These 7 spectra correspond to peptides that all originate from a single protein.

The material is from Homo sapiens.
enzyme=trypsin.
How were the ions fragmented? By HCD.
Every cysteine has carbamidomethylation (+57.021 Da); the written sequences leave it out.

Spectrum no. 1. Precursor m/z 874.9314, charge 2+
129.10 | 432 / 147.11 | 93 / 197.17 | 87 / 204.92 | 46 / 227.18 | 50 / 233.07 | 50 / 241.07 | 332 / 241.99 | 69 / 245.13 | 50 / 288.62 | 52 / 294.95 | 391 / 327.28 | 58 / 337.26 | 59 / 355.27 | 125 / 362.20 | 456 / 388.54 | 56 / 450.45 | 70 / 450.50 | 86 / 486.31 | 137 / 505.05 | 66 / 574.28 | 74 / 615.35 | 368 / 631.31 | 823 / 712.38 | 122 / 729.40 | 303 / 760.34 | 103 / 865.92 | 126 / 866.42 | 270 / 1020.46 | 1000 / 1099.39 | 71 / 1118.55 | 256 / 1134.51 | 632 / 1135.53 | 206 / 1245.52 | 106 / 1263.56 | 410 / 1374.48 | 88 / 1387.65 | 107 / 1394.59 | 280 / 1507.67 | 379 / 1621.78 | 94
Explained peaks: [(129.10, "y1-H2O"), (147.11, "y1"), (227.18, "int LL"), (245.13, "int LM"), (327.28, "a3"), (337.26, "b3-H2O"), (355.27, "b3"), (362.20, "y3"), (486.31, "b4"), (574.28, "y5"), (615.35, "b5"), (631.31, "y6"), (712.38, "b6-NH3"), (729.40, "b6"), (760.34, "y7"), (865.92, "precursor-H2O++"), (866.42, "precursor-NH3++"), (1020.46, "y9"), (1118.55, "b9"), (1134.51, "y10"), (1245.52, "y11-H2O"), (1263.56, "y11"), (1387.65, "b12"), (1394.59, "y12"), (1507.67, "y13")]
Candidate sequences:
- KLLMENPYEGPDSQK (confident)

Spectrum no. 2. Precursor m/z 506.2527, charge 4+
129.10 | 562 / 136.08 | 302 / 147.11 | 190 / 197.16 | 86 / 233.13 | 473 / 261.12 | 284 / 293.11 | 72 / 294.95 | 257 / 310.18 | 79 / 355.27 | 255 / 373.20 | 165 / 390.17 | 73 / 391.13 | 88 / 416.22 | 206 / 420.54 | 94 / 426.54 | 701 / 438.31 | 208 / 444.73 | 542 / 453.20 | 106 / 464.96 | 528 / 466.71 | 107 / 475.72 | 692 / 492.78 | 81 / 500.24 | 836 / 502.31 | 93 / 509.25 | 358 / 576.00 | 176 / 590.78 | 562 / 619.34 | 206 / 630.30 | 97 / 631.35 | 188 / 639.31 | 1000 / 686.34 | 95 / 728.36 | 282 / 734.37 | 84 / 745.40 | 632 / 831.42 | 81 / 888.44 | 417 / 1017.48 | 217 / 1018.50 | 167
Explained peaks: [(129.10, "y1-H2O"), (136.08, "Imm-Y"), (147.11, "y1"), (261.12, "int LM[Oxidation]"), (293.11, "int YE"), (310.18, "y5++"), (355.27, "b3"), (373.20, "b6++"), (390.17, "int PYE"), (391.13, "int M[Oxidation]EN"), (416.22, "y7++"), (426.54, "y11+++"), (438.31, "b4-CH4SO"), (444.73, "y8++"), (500.24, "y9-H2O++"), (502.31, "b4"), (509.25, "y9++"), (590.78, "y10++"), (619.34, "y5"), (630.30, "y11-H2O++"), (631.35, "b5"), (639.31, "y11++"), (728.36, "b6-NH3"), (734.37, "y6"), (745.40, "b6"), (831.42, "y7"), (888.44, "y8"), (1017.48, "y9")]
Candidate sequences:
- KLLM[Oxidation]ENPYEGPDSQKEK (confident)

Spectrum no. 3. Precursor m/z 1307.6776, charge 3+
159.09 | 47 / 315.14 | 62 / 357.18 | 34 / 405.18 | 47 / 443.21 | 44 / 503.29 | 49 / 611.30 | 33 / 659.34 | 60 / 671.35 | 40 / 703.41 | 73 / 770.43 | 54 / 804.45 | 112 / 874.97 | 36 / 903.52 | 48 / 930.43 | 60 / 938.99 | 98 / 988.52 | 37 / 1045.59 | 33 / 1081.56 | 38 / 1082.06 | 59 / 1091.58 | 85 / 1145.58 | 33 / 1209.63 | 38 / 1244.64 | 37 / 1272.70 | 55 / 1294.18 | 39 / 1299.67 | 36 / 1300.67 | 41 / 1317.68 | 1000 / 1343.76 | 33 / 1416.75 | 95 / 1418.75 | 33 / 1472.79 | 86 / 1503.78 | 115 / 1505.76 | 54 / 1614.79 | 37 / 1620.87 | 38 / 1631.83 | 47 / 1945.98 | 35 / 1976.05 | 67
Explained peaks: [(159.09, "Imm-W"), (315.14, "int WQ"), (357.18, "int QEV"), (405.18, "int EFQ"), (443.21, "int WQQ"), (503.29, "y4"), (659.34, "y12++"), (671.35, "b6"), (703.41, "y6"), (770.43, "b7"), (804.45, "y7"), (903.52, "y8"), (938.99, "b16++"), (988.52, "b17++"), (1045.59, "b9"), (1081.56, "b18++"), (1082.06, "b18++ M+1"), (1091.58, "y10"), (1145.58, "b19++"), (1209.63, "b20++"), (1244.64, "b21-NH3++"), (1272.70, "b11"), (1294.18, "b22-NH3++"), (1299.67, "y12-H2O"), (1300.67, "y12-NH3"), (1317.68, "y12"), (1343.76, "b12"), (1416.75, "y13"), (1472.79, "b13"), (1503.78, "y14"), (1614.79, "y15-NH3"), (1631.83, "y15"), (1945.98, "y17"), (1976.05, "b17")]
Candidate sequences:
- MLLQNAVKFNLAEFQEVWQQSVPEGMVTSLDQLK (confident)

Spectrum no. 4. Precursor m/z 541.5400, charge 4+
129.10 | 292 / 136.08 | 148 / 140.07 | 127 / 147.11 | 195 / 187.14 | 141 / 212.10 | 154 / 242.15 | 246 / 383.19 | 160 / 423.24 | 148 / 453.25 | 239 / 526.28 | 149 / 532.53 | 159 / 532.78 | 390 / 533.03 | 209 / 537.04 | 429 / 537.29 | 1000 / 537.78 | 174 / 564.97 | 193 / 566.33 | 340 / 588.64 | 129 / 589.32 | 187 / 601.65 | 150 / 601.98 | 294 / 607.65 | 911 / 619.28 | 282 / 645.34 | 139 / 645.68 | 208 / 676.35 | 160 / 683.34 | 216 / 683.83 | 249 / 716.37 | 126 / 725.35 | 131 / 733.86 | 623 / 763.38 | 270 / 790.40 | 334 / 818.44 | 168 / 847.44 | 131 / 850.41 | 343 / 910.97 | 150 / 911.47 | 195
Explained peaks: [(129.10, "y1-H2O"), (136.08, "Imm-Y"), (147.11, "y1"), (212.10, "b2-H2O"), (242.15, "int IGA"), (383.19, "b4-NH3"), (453.25, "b5-H2O"), (537.04, "precursor-H2O++++"), (537.29, "precursor-NH3++++"), (564.97, "y15+++"), (566.33, "b6-H2O"), (588.64, "y16+++"), (607.65, "y17+++"), (619.28, "y11++"), (645.34, "y18+++"), (645.68, "y18+++ M+1"), (676.35, "y6"), (683.34, "y12++"), (683.83, "y12++ M+1"), (725.35, "y13-NH3++"), (733.86, "y13++"), (763.38, "y7"), (790.40, "y14++"), (850.41, "y8"), (910.97, "y17++"), (911.47, "y17++ M+1")]
Candidate sequences:
- QTIGALLTKYSHSSMQNGVK (confident)

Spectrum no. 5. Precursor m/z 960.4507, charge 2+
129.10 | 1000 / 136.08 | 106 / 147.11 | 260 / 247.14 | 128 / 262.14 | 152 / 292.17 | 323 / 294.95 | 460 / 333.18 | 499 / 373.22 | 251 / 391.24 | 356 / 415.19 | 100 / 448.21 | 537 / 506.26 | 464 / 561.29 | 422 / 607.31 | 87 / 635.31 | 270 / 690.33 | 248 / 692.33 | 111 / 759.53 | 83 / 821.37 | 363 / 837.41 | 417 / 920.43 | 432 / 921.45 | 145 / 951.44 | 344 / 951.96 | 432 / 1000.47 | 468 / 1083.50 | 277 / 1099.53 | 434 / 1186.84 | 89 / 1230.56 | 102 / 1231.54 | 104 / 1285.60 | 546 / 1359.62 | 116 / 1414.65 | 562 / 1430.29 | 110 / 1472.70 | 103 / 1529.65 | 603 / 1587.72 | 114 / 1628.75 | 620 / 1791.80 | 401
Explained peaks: [(129.10, "y1-H2O"), (136.08, "Imm-Y"), (147.11, "y1"), (262.14, "y2"), (292.17, "b2"), (333.18, "y3"), (373.22, "b3-H2O"), (391.24, "b3"), (415.19, "int EGEV"), (448.21, "y4"), (506.26, "b4"), (561.29, "y5"), (607.31, "a5"), (635.31, "b5"), (690.33, "y6"), (692.33, "b6"), (821.37, "b7"), (837.41, "y7"), (920.43, "b8"), (951.44, "precursor-H2O++"), (1000.47, "y8"), (1083.50, "b9"), (1099.53, "y9"), (1230.56, "b10"), (1285.60, "y11"), (1359.62, "b11"), (1414.65, "y12"), (1472.70, "b12"), (1529.65, "y13"), (1587.72, "b13"), (1628.75, "y14"), (1791.80, "y15")]
Candidate sequences:
- KYVDEGEVYFELDADK (confident)

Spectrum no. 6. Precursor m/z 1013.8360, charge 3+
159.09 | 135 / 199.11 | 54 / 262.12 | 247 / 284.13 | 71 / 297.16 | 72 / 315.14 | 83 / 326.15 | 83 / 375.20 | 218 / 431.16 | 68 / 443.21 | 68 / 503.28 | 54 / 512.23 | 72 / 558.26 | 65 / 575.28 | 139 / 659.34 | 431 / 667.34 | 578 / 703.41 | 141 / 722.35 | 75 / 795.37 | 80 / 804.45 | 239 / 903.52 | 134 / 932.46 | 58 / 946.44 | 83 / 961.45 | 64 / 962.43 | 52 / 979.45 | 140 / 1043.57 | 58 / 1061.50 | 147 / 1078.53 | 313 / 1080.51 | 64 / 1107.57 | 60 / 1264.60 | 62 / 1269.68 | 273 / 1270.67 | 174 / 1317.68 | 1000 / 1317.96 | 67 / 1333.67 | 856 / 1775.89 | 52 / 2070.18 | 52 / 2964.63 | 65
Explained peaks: [(159.09, "Imm-W"), (262.12, "b2"), (284.13, "int PEG"), (315.14, "int WQ"), (375.20, "b3"), (431.16, "int PEGM[Oxidation]"), (443.21, "int WQQ"), (503.28, "y4"), (558.26, "b5-NH3"), (575.28, "b5"), (667.34, "y12++"), (703.41, "y6"), (722.35, "b6"), (804.45, "y7"), (903.52, "y8"), (961.45, "b8-H2O"), (962.43, "b8-NH3"), (979.45, "b8"), (1061.50, "b9-NH3"), (1078.53, "b9"), (1107.57, "y10"), (1264.60, "b10"), (1333.67, "y12"), (1775.89, "y16")]
Candidate sequences:
- FNLAEFQEVWQQSVPEGM[Oxidation]VTSLDQLK (confident)

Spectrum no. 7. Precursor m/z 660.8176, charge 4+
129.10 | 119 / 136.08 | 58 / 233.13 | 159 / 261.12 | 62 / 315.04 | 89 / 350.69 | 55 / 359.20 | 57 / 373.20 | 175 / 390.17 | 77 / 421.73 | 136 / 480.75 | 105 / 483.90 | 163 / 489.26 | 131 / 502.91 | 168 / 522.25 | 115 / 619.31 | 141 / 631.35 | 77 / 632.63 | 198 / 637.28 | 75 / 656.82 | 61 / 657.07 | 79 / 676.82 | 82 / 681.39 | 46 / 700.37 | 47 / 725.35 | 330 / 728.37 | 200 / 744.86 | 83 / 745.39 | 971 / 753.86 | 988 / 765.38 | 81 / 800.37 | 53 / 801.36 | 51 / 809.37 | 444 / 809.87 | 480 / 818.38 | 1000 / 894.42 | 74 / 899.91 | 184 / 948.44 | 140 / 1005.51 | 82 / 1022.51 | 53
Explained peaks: [(129.10, "y1-H2O"), (136.08, "Imm-Y"), (233.13, "int PY-CO"), (261.12, "int PY"), (373.20, "b6++"), (390.17, "int LM[Oxidation]E"), (421.73, "b7++"), (483.90, "y13+++"), (502.91, "y14+++"), (522.25, "y5"), (619.31, "y11++"), (631.35, "b5"), (632.63, "y17+++"), (637.28, "y6"), (676.82, "y12++"), (681.39, "b6-CH4SO"), (725.35, "y13++"), (728.37, "b6-NH3"), (745.39, "b6"), (753.86, "y14++"), (765.38, "y7"), (800.37, "y21+++"), (801.36, "b14-NH3++"), (809.37, "y15-H2O++"), (809.87, "b14++"), (818.38, "y15++"), (894.42, "y8"), (899.91, "y16++"), (948.44, "y17++"), (1005.51, "b8"), (1022.51, "y9")]
Candidate sequences:
- KLLM[Oxidation]ENPYEGPDSQKEKDSNSSK (confident)

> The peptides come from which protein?
Sister chromatid cohesion protein DCC1 (DSCC1, Q9BVC3).

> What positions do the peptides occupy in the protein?
KLLMENPYEGPDSQK (140-154), KLLMENPYEGPDSQKEK (140-156), KLLMENPYEGPDSQKEKDSNSSK (140-162), KYVDEGEVYFELDADK (252-267), MLLQNAVKFNLAEFQEVWQQSVPEGMVTSLDQLK (275-308), FNLAEFQEVWQQSVPEGMVTSLDQLK (283-308), QTIGALLTKYSHSSMQNGVK (365-384).

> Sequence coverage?
Sequence coverage is 24% (93 of 393 residues).